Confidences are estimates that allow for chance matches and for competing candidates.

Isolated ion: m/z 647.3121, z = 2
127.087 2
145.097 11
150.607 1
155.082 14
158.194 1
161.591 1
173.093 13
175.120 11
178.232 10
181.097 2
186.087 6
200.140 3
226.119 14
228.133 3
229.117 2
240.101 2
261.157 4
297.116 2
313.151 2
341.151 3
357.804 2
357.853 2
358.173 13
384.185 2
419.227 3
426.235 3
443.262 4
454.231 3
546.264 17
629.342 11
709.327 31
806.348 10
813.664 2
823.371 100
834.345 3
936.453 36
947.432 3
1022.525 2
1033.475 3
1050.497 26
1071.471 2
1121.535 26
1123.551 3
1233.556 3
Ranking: {"ATANINYNQER": "50%", "ATANLNYNQER": "50%"}
Peak annotations for the first candidate: 145.097 [a2], 155.082 [b2-H2O], 173.093 [b2], 175.120 [y1], 186.087 [int AN], 200.140 [int NI-CO], 226.119 [b3-H2O], 228.133 [int NI], 358.173 [b4], 454.231 [b5-NH3], 546.264 [y4], 709.327 [y5], 806.348 [y6-NH3], 823.371 [y6], 936.453 [y7], 1033.475 [y8-NH3], 1050.497 [y8], 1121.535 [y9]

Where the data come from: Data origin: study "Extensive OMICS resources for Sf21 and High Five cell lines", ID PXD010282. Organisms in this study: Spodoptera frugiperda and Trichoplusia ni. Experimental condition: strain: High Five; material: cells; extract: tryptic peptides, high pH reversed-phase prefractionated; method: MaxQuant Andromeda peak list, HCD FTMS. Digestion protease: trypsin. Where isotope peaks gave a fragment's charge, it was converted to its singly charged m/z.